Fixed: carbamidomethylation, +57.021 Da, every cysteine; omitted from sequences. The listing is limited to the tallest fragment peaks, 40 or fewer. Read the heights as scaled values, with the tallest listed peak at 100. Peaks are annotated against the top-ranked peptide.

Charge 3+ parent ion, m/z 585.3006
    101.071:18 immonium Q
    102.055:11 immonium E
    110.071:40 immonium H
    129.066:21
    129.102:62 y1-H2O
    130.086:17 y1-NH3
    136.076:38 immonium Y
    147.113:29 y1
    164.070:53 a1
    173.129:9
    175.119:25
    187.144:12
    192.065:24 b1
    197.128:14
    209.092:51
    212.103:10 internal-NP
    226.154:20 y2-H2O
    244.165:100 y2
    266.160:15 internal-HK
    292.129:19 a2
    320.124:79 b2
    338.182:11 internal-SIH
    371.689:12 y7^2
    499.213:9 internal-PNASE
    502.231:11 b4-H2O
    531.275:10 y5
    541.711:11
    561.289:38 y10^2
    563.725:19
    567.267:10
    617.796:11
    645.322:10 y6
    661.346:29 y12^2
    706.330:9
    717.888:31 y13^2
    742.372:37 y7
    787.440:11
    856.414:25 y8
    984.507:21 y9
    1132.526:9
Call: (fo)-YQLSIHKNPNASEPK
Conf.: highly likely, 90%
Alternatives: -
Mods: formylation on the N-terminus
Theoretical neutral mass: 1752.8795 Da
Mass error: +0.3 ppm
Bond coverage: 11 of 14
From protein: Sodium/potassium-transporting ATPase subunit alpha-1 (Atp1a1, Q8VDN2)
Protein positions: 488-502
Protein's organism: Mus musculus
Residues the ladder does not order: S4-I5, A11-E13

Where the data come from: Sample species: Mus musculus. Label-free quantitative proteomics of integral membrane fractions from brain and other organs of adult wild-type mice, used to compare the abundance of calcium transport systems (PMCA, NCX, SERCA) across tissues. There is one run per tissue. The sample: genotype: wild type; material: forebrain; extract: integral membrane fraction (carbonate-extracted); time: adult. Digestion was done with trypsin.